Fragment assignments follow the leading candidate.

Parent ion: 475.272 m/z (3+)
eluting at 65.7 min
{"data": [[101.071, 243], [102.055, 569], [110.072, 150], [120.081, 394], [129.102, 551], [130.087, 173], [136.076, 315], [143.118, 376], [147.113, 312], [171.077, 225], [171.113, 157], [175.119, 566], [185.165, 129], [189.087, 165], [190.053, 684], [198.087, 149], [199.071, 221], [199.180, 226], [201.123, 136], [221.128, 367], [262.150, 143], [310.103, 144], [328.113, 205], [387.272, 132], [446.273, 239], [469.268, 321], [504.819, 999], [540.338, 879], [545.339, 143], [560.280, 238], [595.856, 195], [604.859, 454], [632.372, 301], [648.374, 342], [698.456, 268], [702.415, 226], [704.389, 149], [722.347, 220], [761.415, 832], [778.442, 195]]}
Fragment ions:
175.119	y1 +R
387.272	y3 +VL
698.456	y6 +PTL
504.819	y9++ +GPR
540.338	y10++ +A
604.859	y11++ +E
648.374	y12++ +S
595.856	y11-H2O++
198.087	b2-H2O
199.071	b2-NH3
328.113	b3-NH3
101.071	a1
469.268	prec-H2O+++
102.055	imm. E
Peptide: QSEAGPRPTLVLR
Assignment confidence: high, 99%
Competing matches: n/a
Modified residues: none | Elemental formula: C61H106N20O19 | Intensity explained: 44% | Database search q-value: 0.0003 | Observed mass: 1422.794 Da | Order taken from the database: G5-R7, P8-L10, V11-L12

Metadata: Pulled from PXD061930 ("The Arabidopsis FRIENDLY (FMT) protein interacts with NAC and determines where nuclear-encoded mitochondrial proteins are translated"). Biological source: Arabidopsis thaliana. Sample details: material: seedlings; time: 8 days growth, 6 h biotin labelling; medium: liquid medium; extract: streptavidin-purified biotinylated proteins, on-bead trypsin digest. Proteins were cut into peptides with trypsin. Mass spectrometer used: Q Exactive Plus.